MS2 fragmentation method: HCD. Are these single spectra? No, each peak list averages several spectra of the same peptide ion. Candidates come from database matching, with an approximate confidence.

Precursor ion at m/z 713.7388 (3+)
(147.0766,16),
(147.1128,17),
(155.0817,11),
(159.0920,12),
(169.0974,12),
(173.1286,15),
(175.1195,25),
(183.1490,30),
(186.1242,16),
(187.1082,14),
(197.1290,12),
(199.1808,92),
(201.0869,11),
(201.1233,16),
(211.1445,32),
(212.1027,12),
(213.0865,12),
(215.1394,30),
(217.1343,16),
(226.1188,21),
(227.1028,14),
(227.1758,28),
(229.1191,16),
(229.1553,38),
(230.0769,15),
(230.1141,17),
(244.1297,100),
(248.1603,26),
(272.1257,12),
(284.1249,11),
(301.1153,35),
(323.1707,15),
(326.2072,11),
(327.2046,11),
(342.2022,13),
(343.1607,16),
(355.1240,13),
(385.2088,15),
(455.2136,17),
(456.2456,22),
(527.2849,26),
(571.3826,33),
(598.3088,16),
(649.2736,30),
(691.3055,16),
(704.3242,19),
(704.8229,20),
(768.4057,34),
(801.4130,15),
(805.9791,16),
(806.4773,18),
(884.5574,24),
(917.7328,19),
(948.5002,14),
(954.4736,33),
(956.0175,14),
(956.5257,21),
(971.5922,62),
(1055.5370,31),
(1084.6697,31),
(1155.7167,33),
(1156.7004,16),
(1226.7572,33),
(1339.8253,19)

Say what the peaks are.
y1 +K 147.1128; y2 +T 248.1603; y5 +PLI 571.3826; y8 +GQK 884.5574; y9 +S 971.5922; y10 +I 1084.6697; y11 +A 1155.7167; y12 +A 1226.7572; y13 +L 1339.8253; b2 +LL 227.1758; b3 +D 342.2022; b4 +N 456.2456; b5 +A 527.2849; b11 1055.5370; y4-17^2 229.1553; y19-17^2 948.5002; a2 199.1808; int. DNA 301.1153; int. LDN 343.1607

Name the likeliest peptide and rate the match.
LLDNAAAD[Oxidation]LAAISGQKPLITK (confident)

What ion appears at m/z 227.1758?
That's b2 at m/z 227.1758, in other words the first 2 residues (LL), charge 1+.

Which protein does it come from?
Large ribosomal subunit protein uL5 (rplE, P62399), residues 49 to 69.